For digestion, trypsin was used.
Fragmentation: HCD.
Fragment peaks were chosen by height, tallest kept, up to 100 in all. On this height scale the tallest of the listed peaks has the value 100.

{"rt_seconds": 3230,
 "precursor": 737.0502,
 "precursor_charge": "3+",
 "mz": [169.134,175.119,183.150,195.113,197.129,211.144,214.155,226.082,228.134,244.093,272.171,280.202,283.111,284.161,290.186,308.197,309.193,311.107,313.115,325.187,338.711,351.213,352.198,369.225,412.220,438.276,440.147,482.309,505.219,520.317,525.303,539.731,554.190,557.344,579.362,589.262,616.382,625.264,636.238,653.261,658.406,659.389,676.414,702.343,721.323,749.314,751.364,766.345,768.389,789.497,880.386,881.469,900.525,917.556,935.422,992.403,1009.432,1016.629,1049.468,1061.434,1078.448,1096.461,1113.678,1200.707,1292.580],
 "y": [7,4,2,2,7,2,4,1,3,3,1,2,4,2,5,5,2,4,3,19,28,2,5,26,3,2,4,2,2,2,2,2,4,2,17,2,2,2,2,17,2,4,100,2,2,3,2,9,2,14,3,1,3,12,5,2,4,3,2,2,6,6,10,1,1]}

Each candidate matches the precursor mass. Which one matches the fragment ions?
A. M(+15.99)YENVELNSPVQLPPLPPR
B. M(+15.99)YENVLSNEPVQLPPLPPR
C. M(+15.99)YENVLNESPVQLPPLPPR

The answer is C. Matches (b and y ions) = 21 for A, 20 for B and 23 for C.

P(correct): 99%
Identified fragments:
175.119 → y(1)
272.171 → y(2)
369.225 → y(3)
482.309 → y(4)
579.362 → y(5)
290.186 → y(5)^2+
676.414 → y(6)
338.711 → y(6)^2+
789.497 → y(7)
917.556 → y(8)
1016.629 → y(9)
1113.678 → y(10)
557.344 → y(10)^2+
1200.707 → y(11)
311.107 → b(2)
440.147 → b(3)
554.190 → b(4)
653.261 → b(5)
766.345 → b(6)
880.386 → b(7)
1009.432 → b(8)
1096.461 → b(9)
1292.580 → b(11)
351.213 → y(3)-H2O
352.198 → y(3)-NH3
659.389 → y(6)-NH3
900.525 → y(8)-NH3
589.262 → b(5)-CH4SO
636.238 → b(5)-NH3
702.343 → b(6)-CH4SO
749.314 → b(6)-NH3
992.403 → b(8)-NH3
1078.448 → b(9)-H2O
283.111 → a(2)
625.264 → a(5)
169.134 → PV-CO internal
183.150 → LP-CO internal
195.113 → PP internal
197.129 → PV internal
211.144 → LP internal
226.082 → EN-H2O internal
228.134 → LN internal
244.093 → EN internal
284.161 → SPV internal
308.197 → LPP internal
325.187 → PVQ internal
412.220 → SPVQ internal